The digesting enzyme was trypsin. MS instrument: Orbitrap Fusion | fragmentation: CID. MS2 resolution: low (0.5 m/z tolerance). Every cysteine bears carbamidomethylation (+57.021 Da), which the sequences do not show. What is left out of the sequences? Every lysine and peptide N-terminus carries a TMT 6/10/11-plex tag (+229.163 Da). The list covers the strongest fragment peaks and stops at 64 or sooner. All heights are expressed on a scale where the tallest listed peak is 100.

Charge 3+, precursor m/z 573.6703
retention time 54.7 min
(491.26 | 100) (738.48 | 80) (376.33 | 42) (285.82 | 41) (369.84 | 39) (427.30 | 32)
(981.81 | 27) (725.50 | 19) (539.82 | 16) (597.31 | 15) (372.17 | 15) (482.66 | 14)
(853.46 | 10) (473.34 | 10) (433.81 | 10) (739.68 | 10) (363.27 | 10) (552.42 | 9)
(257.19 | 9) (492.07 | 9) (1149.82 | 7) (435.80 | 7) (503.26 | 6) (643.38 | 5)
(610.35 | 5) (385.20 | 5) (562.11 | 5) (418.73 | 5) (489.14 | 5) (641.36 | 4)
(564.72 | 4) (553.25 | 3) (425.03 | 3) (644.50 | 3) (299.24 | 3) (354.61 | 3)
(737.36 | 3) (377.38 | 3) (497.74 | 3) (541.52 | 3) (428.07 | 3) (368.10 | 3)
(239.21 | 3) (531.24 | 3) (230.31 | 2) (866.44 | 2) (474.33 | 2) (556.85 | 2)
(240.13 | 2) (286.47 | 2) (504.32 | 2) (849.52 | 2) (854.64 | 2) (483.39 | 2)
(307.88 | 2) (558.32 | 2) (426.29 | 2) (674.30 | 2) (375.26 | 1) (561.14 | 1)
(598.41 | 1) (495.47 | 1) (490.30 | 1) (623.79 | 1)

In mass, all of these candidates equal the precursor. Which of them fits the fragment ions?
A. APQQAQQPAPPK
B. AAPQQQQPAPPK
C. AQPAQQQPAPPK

The answer is B.

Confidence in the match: near certain, 99%
Ion assignments:
y3 2+: 285.82
b5 2+: 363.27
y5 2+: 369.84
b2: 372.17
y1: 376.33
y1 isotope: 377.38
b6 2+: 427.30
y6 2+: 433.81
y2: 473.34
y2 isotope: 474.33
b7 2+: 491.26
y7 2+: 497.74
b8 2+: 539.82
y3-H2O: 552.42
y3-H2O isotope: 553.25
y8 2+: 562.11
b4: 597.31
b4 isotope: 598.41
y4: 641.36
b5: 725.50
y5: 738.48
b6: 853.46
b6 isotope: 854.64
y6: 866.44
b9: 1149.82